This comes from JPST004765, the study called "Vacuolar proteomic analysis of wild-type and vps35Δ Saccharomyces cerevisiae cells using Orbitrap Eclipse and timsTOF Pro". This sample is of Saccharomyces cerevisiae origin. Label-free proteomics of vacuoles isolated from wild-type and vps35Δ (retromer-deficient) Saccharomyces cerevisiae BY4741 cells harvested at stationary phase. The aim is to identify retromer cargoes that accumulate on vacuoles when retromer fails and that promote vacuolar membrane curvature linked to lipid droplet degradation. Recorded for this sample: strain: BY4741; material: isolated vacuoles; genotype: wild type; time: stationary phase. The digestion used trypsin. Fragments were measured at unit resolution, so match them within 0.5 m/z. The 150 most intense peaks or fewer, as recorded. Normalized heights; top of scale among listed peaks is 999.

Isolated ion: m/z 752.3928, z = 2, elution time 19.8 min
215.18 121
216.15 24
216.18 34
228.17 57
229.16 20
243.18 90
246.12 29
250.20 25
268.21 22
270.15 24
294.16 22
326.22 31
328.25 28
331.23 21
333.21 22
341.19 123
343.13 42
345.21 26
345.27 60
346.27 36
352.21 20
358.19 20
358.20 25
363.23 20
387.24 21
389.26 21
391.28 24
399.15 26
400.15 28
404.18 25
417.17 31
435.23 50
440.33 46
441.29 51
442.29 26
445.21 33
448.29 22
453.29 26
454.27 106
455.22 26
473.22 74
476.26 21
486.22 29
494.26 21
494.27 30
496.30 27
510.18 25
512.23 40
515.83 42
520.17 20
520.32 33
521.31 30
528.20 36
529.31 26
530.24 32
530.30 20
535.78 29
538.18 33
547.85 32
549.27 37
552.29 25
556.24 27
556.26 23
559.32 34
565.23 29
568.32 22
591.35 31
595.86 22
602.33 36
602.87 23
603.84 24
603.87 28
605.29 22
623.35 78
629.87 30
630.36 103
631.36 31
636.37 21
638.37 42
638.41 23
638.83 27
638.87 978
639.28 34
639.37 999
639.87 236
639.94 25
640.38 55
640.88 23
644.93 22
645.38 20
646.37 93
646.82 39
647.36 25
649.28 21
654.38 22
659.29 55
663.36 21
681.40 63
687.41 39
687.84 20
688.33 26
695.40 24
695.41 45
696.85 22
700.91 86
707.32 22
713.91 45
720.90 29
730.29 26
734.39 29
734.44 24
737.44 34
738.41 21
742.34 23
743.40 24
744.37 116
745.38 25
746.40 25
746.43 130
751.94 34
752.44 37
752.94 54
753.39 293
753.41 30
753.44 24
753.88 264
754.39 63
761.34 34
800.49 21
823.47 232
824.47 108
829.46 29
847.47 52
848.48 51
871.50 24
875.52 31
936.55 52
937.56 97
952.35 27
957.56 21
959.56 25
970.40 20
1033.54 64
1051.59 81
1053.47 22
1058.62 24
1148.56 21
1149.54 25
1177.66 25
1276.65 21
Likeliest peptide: NLPQDISLYDIGR
Match probability: 0.90
Close rivals: none
Monoisotopic mass: 1502.7729 Da | Backbone bonds with an ion: 6 of 12 | Protein: Vacuolar morphogenesis protein 6 (VAM6, Q07468) | Protein positions: 923-935 | Measured neutral mass: 1502.771 Da | Stretches of unproven order: N1-L2, P3-Q4, S7-L8, Y9-D10, I11-R13
Marked peaks: 215.18 (y(2)-NH3) | 228.17 (b(2)) | 328.25 (y(3)-NH3) | 345.27 (y(3)) | 435.23 (b(4)-H2O) | 453.29 (b(4)) | 568.32 (b(5)) | 605.29 (y(5)-H2O) | 623.35 (y(5)) | 638.87 (y(11)²⁺) | 663.36 (b(6)-H2O) | 681.40 (b(6)) | 744.37 (precursor-NH3²⁺) | 823.47 (y(7)) | 824.47 (y(7) iso1) | 936.55 (y(8)) | 1033.54 (y(9)-H2O) | 1051.59 (y(9)) | 1276.65 (y(11))